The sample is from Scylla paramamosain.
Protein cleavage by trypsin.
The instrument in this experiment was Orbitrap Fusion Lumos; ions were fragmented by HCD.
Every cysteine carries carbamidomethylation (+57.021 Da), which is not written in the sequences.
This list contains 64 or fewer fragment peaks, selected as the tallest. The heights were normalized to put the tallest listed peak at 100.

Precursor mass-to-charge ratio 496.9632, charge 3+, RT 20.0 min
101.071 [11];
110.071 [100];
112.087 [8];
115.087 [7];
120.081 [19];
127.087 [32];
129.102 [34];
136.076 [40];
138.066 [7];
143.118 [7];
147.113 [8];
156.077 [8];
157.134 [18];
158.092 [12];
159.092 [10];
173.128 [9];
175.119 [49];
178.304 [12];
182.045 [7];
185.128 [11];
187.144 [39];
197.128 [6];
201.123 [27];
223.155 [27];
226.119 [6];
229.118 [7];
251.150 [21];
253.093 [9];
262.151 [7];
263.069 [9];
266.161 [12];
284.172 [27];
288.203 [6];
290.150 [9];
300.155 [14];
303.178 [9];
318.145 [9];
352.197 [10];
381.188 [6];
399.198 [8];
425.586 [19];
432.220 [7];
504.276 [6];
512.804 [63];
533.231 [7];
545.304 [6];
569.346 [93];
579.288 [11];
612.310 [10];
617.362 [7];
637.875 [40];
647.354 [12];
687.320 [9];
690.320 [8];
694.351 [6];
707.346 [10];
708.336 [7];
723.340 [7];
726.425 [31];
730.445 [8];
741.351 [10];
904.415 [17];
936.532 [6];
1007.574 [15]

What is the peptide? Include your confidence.
TIHLAARPQVNLR
Confidence: firm, 99%

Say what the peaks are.
Imm-H (110.07) | y10 2+ (569.35) | y9 2+ (512.80) | y1 (175.12) | y11 2+ (637.88) | a2 (187.14) | y6 (726.43) | internal IH-CO (223.16) | internal IH (251.15) | y11 3+ (425.59) | internal LA-CO (157.13) | y9-NH3 (1007.57) | y1-NH3 (158.09) | internal LA (185.13) | Imm-Q (101.07) | b3 (352.20) | Imm-R-NH3 (112.09) | y8-NH3 (936.53) | y2 (288.20) | b2-H2O (197.13) | internal PQ (226.12)